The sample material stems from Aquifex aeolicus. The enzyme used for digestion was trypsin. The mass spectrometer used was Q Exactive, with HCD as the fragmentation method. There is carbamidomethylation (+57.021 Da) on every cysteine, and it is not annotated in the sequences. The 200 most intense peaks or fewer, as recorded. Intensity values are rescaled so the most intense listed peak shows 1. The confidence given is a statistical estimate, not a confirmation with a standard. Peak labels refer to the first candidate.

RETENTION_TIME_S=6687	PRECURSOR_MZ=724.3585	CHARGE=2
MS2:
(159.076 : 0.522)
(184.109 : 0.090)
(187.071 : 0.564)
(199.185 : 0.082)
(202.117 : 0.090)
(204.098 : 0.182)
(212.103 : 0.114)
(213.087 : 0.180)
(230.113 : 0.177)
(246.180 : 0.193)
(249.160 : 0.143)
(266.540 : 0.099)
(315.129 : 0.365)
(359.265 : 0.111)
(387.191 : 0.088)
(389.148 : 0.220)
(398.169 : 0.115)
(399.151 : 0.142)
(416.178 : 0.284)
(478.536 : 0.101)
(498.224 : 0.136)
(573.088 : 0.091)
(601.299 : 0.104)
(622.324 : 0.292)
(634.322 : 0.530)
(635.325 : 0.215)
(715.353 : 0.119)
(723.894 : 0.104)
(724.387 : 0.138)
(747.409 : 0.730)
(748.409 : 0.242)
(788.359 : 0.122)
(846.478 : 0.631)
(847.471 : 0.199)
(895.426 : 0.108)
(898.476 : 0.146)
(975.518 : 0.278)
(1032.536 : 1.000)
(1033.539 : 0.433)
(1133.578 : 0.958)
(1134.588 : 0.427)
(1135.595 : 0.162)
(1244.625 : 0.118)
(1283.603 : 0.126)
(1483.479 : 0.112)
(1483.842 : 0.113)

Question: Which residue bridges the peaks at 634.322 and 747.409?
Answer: Spacing 113.087 -> leucine or isoleucine (L/I), residue mass 113.084.

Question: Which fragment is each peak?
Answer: y2 +VK at 246.180, y3 +L at 359.265, y5 +CD at 634.322, y6 +I at 747.409, y7 +V at 846.478, y8 +E at 975.518, y9 +G at 1032.536, y10 +T at 1133.578, b2 +DA at 187.071, b3 +Q at 315.129, b4 +T at 416.178, y11-NH3 at 1244.625, y11-H2O^2+ at 622.324, b4-H2O at 398.169, b4-NH3 at 399.151, b12-H2O at 1283.603, a2 at 159.076, prec-H2O^2+ at 715.353, internal QT-CO at 202.117, internal QT-H2O at 212.103, internal QT at 230.113, internal ICD at 389.148, y5 isotope at 635.325, y6 isotope at 748.409, y9 isotope at 1033.539, y10 isotope at 1134.588, y10 2nd isotope at 1135.595

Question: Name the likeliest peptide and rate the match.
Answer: DAQTGEVICDLVK
Conf.: 0.99

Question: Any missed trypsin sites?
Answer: None were missed.

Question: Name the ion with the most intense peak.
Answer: The ion observed at m/z 1032.536 is y9. It represents the last 9 residues (GEVICDLVK), charge 1+.

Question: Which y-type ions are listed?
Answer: y2, y3, y5, y6, y7, y8, y9 and y10.

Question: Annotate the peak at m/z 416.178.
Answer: Identity of m/z 416.178: b4 - the first 4 residues (DAQT), charge 1+.